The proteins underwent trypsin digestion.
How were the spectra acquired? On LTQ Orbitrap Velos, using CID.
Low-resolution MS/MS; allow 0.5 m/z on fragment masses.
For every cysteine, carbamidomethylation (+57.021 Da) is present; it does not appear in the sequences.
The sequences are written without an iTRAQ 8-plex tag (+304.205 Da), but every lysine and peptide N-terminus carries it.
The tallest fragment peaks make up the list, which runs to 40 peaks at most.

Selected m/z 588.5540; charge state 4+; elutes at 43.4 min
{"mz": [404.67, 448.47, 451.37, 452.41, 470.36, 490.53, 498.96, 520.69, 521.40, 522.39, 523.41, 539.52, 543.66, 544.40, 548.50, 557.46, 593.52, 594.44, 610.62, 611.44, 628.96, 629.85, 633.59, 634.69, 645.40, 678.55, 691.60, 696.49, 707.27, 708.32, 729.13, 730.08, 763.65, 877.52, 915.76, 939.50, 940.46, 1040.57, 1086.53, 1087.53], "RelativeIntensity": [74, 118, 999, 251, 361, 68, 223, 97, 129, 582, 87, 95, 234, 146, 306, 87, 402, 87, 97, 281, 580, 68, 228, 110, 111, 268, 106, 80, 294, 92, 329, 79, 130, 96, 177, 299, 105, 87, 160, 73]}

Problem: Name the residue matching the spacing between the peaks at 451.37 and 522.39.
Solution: The peaks are 71.02 apart, matching alanine (A) with residue mass 71.04.

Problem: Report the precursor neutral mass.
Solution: That works out to 2350.187 Da: (m/z − 1.00728) × 4.

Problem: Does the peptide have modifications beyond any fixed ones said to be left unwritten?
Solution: Yep: oxidation on M1.

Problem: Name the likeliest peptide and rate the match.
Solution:
- M(+15.99)DENEFVAVTSTNAAK (confidence 0.99)

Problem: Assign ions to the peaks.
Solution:
404.67 y5++
448.47 y6++
451.37 y1
452.41 y1 iso1
470.36 b5++
498.96 y7++
522.39 y2
523.41 y2 iso1
548.50 y8++
593.52 y3
594.44 y3 iso1
628.96 b8++
633.59 y10++
678.55 b9++
696.49 b3
707.27 y11++
729.13 b10++
763.65 b11-H2O++
877.52 y6-H2O
915.76 b14++
939.50 b5
940.46 b5 iso1
1086.53 b6
1087.53 b6 iso1